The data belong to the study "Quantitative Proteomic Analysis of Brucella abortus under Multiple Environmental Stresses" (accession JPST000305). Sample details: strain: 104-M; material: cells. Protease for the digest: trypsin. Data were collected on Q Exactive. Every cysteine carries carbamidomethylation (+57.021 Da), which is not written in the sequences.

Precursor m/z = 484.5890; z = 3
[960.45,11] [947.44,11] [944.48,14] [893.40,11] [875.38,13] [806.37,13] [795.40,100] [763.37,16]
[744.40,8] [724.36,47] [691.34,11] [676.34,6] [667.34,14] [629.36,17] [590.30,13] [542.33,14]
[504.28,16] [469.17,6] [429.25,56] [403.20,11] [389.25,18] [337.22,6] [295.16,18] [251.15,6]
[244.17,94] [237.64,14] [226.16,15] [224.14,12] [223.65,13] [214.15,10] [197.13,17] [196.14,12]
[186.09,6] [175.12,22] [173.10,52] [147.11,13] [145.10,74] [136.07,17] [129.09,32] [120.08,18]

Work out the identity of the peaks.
{"y1+": 147.11, "y2+": 244.17, "y4+": 429.25, "y5+": 542.33, "y6+": 629.36, "y9+": 960.45, "y2-H2O+": 226.16, "b2-H2O+": 224.14, "b3-H2O+": 337.22, "b4-H2O++": 237.64, "b5-NH3+": 590.30, "b5-H2O++": 295.16, "b6-NH3+": 691.34, "b7-NH3+": 806.37, "b7-H2O++": 403.20, "b8-NH3+": 893.40, "a2+": 214.15, "internal HDTD": 469.17}

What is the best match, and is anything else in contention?
QIIHDTDSIGQPK
Match probability: 99%
Competing matches: none
Looks chimeric with: TAAGYDLTR (2+, m/z 484.25): y1+ 175.12, y3+ 389.25, y4+ 504.28, y6+ 724.36, y7+ 795.40